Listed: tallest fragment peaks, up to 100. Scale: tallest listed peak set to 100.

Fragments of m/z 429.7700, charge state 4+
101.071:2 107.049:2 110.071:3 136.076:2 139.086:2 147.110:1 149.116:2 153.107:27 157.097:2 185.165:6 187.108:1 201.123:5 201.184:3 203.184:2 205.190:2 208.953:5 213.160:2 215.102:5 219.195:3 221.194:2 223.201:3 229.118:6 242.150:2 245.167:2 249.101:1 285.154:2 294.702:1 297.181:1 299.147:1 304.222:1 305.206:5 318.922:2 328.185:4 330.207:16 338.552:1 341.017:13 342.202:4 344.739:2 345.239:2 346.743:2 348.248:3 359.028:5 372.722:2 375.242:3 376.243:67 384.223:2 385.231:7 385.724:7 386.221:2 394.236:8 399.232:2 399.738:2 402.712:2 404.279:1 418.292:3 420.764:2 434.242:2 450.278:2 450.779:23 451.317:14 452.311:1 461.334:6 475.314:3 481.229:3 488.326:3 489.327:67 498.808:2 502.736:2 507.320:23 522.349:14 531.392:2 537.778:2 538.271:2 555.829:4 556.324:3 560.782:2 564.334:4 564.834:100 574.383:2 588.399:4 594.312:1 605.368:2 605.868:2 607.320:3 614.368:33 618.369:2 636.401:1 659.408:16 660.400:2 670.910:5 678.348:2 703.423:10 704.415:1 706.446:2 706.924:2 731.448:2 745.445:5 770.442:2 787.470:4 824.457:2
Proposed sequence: (itraq8)-ALVDLLQHAK(itraq8) (99%)
Modifications: an iTRAQ 8-plex tag on the N-terminus and an iTRAQ 8-plex tag on K10; Chemical formula: C64[13C]14H134N20[15N]2O20; Intensity explained: 72%; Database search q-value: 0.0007; Stretches of unproven order: none
Fragment annotation:
451.317 → y1
522.349 → y2
659.408 → y3
330.207 → y3^2+
787.470 → y4
394.236 → y4^2+
450.779 → y5^2+
507.320 → y6^2+
338.552 → y6^3+
564.834 → y7^2+
614.368 → y8^2+
670.910 → y9^2+
376.243 → b1
489.327 → b2
588.399 → b3
703.423 → b4
770.442 → y4-NH3
385.724 → y4-NH3^2+
498.808 → y6-NH3^2+
555.829 → y7-H2O^2+
556.324 → y7-NH3^2+
605.368 → y8-H2O^2+
348.248 → a1
461.334 → a2
185.165 → internal LV-CO
187.108 → internal VD-CO
201.123 → internal DL-CO
213.160 → internal LV
215.102 → internal VD
229.118 → internal DL
242.150 → internal LQ
328.185 → internal LVD
342.202 → internal DLL
101.071 → immonium Q
110.071 → immonium H
605.868 → y8-H2O^2+ isotope

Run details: Taxon: Phaeodactylum tricornutum. Sample conditions: material: cells. The protease used was trypsin. Mass spectrometer used: LTQ Orbitrap Velos.